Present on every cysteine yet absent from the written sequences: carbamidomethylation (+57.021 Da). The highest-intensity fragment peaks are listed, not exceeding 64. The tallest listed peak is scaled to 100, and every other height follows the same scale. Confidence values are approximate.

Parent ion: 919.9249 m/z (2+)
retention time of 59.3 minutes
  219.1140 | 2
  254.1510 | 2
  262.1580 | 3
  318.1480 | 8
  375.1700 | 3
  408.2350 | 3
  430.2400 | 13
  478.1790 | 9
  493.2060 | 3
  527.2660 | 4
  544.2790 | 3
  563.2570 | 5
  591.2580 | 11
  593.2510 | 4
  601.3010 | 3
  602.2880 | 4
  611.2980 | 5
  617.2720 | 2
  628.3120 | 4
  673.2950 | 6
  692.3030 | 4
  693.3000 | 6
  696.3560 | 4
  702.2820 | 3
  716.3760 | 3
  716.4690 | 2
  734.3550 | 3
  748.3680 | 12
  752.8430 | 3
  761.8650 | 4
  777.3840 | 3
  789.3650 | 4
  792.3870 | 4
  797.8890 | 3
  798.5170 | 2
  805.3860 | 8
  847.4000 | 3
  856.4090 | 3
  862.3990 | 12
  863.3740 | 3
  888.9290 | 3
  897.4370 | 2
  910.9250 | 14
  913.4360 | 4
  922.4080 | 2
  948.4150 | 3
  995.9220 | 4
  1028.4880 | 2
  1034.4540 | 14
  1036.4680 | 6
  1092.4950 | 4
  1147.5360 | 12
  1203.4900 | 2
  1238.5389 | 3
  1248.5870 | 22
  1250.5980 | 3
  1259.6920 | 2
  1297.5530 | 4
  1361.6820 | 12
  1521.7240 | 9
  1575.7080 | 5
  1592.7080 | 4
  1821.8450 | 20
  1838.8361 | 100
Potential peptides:
- M[Oxidation]VACLTLDGNFGNPASR (very strong, 99%)
Modified residues: oxidation on M1 | Chemical formula: C76H123N23O26S2 | Monoisotopic mass: 1837.8451 Da | Error: -5.4 ppm | Share of listed intensity explained: 65% | Backbone bonds with an ion: 11 of 16
Fragment matches:
219.1140  a2
318.1480  b3
430.2400  y4
478.1790  b4
544.2790  y5
591.2580  b5
601.3010  y6
628.3120  b6-CH4SO
692.3030  b6
748.3680  y7
752.8430  y14-NH3^2+
805.3860  b7
862.3990  y8
910.9250  prec-H2O^2+
913.4360  b9-CH4SO
1034.4540  y10
1147.5360  y11
1238.5389  b11
1248.5870  y12
1361.6820  y13
1521.7240  y14
1575.7080  y15-NH3
1592.7080  y15
1838.8361  prec

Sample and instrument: The digesting enzyme was trypsin. Data acquired on timsTOF Pro.